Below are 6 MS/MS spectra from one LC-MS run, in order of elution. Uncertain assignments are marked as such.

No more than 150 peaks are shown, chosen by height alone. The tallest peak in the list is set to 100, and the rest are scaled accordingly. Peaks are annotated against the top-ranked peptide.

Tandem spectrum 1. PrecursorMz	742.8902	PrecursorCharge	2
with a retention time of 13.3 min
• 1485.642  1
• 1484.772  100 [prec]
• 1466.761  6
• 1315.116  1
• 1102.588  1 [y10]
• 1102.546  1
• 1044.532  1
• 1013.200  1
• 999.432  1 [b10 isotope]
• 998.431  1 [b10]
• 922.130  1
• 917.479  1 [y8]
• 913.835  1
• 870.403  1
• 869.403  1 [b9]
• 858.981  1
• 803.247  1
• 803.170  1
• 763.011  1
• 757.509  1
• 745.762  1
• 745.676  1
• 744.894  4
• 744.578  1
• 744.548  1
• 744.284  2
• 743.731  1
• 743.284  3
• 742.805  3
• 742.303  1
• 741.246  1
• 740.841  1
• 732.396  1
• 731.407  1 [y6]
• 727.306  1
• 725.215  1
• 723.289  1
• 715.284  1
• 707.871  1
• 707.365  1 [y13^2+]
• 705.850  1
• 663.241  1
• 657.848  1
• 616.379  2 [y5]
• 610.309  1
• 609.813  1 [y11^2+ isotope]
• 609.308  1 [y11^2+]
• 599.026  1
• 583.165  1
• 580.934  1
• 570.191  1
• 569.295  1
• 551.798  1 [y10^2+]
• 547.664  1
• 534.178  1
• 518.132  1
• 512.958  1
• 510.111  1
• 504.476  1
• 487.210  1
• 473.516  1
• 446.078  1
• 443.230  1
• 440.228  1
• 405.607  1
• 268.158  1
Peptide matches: {"APVDGKADDELAKR": 0.90}

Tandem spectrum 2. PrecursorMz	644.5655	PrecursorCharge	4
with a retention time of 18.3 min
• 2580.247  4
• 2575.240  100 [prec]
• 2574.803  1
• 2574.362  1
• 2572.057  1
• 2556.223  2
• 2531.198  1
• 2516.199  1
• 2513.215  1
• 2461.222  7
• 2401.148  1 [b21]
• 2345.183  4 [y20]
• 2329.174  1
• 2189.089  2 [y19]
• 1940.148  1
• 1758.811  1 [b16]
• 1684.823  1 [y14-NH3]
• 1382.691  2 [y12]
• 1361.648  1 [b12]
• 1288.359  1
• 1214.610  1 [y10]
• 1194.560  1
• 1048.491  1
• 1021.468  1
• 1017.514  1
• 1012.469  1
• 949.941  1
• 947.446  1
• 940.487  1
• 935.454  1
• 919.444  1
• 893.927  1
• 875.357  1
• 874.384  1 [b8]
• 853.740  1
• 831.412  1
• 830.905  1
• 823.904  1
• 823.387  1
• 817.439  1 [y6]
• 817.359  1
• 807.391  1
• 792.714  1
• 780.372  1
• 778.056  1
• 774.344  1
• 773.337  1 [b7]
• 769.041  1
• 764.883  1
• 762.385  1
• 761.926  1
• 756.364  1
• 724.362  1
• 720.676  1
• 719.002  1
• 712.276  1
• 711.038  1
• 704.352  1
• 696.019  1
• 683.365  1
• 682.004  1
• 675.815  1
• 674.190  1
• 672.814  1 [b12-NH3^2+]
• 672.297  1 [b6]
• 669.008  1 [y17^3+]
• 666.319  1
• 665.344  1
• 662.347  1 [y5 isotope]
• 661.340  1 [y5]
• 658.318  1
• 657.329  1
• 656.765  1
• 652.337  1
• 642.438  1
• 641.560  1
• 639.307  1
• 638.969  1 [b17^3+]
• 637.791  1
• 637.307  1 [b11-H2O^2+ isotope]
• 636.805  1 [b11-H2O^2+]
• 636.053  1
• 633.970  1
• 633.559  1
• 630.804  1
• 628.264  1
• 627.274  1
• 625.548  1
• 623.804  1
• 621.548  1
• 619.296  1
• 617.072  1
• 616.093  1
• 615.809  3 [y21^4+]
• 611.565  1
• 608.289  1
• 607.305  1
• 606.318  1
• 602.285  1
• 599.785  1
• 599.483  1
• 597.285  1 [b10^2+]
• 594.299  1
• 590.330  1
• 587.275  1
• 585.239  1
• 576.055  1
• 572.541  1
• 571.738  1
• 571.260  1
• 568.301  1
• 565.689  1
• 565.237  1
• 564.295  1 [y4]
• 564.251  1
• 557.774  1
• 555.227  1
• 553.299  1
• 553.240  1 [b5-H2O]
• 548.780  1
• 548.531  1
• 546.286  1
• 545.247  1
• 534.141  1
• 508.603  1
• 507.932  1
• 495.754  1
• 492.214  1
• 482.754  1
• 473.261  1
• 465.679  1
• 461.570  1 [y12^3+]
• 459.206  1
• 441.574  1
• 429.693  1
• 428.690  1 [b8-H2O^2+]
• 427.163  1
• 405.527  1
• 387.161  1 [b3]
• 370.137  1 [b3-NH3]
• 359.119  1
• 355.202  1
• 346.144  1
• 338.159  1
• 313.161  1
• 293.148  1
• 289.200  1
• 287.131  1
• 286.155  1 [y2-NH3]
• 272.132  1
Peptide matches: {"DDRPSTTTYRPAPQGDRPFNQR": 0.60}

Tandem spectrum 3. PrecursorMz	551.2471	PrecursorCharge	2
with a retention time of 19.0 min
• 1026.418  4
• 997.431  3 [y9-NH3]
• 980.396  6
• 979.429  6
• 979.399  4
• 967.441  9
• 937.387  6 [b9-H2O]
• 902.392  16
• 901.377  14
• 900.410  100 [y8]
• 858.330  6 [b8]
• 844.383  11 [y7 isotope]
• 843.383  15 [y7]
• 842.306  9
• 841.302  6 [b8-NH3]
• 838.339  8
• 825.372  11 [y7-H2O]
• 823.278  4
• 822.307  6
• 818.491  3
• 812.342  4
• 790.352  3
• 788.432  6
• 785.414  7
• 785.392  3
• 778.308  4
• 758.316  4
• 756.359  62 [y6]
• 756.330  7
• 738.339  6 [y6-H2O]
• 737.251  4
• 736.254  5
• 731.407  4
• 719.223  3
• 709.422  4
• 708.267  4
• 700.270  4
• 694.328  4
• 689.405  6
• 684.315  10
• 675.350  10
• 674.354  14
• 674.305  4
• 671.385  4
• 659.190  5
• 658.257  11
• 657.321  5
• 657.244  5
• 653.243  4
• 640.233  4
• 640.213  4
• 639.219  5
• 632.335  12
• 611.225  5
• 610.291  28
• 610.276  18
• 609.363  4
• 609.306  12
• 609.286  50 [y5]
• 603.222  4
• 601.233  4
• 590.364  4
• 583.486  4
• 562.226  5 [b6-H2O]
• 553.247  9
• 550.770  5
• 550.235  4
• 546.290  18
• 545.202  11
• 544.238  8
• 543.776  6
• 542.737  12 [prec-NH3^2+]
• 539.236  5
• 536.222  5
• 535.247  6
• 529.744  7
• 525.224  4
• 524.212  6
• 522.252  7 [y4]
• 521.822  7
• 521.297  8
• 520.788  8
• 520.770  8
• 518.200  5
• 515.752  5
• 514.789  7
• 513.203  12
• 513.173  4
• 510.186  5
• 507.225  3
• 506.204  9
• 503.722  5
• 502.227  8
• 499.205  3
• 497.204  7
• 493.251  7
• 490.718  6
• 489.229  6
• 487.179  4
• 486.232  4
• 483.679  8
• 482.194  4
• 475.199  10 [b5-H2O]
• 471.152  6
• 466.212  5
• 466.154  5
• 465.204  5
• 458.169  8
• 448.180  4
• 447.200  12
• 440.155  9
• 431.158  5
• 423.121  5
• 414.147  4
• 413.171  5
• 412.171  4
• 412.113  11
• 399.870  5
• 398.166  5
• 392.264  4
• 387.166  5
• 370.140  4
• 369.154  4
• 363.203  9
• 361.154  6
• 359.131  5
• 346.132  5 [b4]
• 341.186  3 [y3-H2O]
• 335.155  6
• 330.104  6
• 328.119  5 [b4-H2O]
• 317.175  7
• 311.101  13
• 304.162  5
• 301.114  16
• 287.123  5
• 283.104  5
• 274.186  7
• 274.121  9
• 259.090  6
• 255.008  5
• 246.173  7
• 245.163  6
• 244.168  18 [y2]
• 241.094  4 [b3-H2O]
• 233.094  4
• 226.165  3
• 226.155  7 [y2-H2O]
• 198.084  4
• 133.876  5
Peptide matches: {"SNGSFSYDPK": 0.99}

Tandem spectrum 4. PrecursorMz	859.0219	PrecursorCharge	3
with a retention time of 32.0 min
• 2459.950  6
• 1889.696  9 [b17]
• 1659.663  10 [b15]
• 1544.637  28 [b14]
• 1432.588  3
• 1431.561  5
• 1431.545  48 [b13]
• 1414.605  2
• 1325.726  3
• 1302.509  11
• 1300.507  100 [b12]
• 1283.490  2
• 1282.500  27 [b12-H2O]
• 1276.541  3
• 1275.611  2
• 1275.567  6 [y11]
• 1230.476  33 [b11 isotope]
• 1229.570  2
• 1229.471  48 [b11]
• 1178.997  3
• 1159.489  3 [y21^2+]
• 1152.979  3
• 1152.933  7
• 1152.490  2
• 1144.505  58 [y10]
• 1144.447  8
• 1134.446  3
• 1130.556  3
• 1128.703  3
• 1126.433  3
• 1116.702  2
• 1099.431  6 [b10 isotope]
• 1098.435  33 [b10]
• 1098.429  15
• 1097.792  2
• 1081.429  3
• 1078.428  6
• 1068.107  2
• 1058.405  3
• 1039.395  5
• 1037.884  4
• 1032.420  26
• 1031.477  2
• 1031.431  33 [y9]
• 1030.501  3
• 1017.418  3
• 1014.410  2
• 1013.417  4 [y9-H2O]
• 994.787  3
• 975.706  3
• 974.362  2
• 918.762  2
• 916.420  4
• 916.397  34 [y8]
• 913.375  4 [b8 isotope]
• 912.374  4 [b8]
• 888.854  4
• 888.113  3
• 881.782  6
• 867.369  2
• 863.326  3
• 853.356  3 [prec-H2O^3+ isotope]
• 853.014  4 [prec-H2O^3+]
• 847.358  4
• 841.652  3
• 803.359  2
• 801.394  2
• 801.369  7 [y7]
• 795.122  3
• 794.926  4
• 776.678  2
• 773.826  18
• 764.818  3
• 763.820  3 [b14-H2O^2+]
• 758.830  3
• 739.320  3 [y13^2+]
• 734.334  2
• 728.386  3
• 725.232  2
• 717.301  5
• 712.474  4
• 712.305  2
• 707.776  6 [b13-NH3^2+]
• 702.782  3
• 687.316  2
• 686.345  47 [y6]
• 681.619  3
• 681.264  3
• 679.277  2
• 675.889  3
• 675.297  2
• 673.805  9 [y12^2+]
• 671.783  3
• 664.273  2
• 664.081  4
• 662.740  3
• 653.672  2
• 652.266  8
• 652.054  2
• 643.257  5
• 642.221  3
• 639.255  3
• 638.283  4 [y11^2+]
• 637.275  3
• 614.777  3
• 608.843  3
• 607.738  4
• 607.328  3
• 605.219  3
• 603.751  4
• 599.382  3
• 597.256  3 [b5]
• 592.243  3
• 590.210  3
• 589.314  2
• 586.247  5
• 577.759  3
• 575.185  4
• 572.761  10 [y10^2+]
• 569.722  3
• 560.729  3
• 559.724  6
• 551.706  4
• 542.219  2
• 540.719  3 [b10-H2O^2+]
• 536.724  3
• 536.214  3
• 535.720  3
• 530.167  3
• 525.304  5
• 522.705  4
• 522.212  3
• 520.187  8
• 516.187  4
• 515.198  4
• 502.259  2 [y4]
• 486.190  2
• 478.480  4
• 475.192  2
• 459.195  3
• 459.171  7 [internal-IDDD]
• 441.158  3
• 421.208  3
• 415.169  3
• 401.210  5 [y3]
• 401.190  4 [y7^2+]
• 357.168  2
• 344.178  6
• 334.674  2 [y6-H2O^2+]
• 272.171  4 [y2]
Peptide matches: {"EQTTHDEADAMAMIDDDPSTEPR": 0.99}

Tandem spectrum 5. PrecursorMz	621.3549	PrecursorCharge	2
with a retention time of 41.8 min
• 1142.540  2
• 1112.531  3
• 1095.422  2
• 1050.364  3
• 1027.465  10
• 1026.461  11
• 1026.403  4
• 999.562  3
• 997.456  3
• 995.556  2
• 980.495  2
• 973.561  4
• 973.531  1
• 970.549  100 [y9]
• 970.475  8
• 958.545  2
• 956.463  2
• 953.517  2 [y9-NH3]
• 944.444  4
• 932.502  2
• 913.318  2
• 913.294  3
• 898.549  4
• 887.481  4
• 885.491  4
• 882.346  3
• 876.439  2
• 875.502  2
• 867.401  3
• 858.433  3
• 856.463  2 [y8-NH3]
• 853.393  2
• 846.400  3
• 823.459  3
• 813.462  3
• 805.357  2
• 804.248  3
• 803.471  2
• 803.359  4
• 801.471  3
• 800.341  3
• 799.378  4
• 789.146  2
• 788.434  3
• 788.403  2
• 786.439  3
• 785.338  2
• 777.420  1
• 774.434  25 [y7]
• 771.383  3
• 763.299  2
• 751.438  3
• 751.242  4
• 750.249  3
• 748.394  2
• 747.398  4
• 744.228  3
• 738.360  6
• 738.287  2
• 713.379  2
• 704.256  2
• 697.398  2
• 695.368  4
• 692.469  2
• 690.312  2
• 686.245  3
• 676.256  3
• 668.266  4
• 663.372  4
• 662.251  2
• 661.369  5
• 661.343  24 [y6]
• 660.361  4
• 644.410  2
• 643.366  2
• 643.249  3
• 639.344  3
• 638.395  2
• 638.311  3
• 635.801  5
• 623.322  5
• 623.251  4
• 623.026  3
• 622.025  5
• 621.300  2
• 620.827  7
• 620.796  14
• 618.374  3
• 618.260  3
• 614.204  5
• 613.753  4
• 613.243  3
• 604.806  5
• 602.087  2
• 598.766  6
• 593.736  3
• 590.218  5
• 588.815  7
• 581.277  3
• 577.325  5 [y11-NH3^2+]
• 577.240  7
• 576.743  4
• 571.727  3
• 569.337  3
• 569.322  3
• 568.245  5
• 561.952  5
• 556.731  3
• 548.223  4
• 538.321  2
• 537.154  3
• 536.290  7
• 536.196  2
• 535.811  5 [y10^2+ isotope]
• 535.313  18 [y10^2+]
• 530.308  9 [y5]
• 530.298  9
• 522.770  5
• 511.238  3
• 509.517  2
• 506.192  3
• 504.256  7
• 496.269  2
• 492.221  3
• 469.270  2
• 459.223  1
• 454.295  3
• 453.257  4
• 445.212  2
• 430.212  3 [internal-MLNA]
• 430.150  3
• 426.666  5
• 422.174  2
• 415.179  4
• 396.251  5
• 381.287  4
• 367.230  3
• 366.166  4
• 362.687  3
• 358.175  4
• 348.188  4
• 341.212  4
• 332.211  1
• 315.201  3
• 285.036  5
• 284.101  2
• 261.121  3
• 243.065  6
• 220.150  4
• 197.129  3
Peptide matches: {"ATVPVLMLNAGR": 0.90}

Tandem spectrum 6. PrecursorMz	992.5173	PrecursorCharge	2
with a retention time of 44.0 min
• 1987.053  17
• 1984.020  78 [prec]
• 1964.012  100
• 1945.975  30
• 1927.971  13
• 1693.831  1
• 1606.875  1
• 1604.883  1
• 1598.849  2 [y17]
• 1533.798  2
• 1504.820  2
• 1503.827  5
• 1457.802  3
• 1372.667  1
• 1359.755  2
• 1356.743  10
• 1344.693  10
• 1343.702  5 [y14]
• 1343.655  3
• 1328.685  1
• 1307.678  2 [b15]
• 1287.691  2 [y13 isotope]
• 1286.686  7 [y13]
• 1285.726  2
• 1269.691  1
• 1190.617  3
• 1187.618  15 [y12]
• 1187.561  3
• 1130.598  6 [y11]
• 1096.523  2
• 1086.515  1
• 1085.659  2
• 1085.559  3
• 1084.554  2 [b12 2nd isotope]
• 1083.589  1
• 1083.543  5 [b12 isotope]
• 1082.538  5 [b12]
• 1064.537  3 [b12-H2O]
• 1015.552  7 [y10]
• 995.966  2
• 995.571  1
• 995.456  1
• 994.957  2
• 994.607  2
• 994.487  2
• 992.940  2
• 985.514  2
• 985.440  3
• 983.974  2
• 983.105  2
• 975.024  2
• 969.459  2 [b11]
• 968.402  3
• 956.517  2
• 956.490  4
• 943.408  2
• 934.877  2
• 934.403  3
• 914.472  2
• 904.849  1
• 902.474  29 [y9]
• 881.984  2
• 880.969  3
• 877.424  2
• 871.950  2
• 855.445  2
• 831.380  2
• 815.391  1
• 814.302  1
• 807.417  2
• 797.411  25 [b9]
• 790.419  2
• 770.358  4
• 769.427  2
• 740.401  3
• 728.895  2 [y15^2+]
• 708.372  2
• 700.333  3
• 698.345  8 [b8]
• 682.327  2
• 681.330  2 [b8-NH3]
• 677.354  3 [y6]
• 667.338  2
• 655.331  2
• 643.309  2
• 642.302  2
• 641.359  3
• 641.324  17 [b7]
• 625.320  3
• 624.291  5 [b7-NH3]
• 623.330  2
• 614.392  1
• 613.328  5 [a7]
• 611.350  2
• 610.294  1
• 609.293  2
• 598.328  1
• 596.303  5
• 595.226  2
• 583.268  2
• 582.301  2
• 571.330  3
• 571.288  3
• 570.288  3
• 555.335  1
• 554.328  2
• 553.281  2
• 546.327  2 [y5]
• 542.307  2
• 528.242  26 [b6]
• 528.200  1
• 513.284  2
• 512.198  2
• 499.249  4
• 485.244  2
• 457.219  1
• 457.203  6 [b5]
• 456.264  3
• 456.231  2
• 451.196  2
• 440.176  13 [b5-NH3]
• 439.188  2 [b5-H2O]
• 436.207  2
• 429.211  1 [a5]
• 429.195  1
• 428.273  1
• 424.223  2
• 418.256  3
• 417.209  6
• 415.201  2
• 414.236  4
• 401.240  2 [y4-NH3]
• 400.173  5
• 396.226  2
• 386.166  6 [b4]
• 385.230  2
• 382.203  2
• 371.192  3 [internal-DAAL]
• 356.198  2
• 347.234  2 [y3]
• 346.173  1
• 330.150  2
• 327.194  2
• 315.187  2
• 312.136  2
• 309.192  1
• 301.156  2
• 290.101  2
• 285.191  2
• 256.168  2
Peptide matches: {"AQADAALGVGDLPGAMQAVTK": 0.99}

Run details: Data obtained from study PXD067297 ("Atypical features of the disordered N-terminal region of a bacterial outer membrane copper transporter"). Taxon: Caulobacter vibrioides NA1000. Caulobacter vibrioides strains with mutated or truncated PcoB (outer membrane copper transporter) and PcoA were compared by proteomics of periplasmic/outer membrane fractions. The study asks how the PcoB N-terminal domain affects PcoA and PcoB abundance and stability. Recorded for this sample: strain: NA1000; medium: PYE. Digestion was done with trypsin. Acquisition instrument: timsTOF Pro.